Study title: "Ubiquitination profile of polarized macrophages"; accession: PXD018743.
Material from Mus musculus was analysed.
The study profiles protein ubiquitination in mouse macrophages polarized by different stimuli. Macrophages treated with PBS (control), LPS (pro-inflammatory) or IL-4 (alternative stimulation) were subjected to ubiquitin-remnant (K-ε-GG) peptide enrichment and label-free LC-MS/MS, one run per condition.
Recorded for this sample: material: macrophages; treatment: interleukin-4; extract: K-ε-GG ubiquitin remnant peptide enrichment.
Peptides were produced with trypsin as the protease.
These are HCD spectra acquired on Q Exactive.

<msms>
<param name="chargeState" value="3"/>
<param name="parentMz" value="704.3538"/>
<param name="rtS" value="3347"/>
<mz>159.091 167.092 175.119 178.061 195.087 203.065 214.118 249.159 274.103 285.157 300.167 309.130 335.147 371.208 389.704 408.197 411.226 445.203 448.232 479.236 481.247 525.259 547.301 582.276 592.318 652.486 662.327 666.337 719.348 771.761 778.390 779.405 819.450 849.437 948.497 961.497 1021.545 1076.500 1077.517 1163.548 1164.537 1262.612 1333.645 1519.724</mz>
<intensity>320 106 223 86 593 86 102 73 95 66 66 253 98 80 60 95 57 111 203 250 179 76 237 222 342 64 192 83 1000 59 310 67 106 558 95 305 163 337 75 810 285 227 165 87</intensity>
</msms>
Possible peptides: {"GHNVALWAVSDK(+114.04)GDVLC(+57.02)R": "confident, 99%"}
Chemical formula: C90H143N29O28S
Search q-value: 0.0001
Protein match: Tectonin beta-propeller repeat-containing protein 1 (Tecpr1, Q80VP0)
Position in protein: 955-972
Measured neutral mass: 2110.040 Da
Residues the ladder does not order: G1-H2
Fragment matches:
159.091,Imm-W
167.092,a2
175.119,y1
195.087,b2
203.065,SD internal
214.118,NV internal
285.157,NVA internal
300.167,LW internal
309.130,b3
335.147,y2
371.208,ALW internal
389.704,b7^2
408.197,b4
445.203,SDK(+114.04) internal
448.232,y3
479.236,b5
481.247,y7^2
547.301,y4
582.276,y9^2
592.318,b6
662.327,y5
719.348,y6
778.390,b7
849.437,b8
948.497,b9
961.497,y7
1076.500,y8
1163.548,y9
1262.612,y10
1333.645,y11
1519.724,y12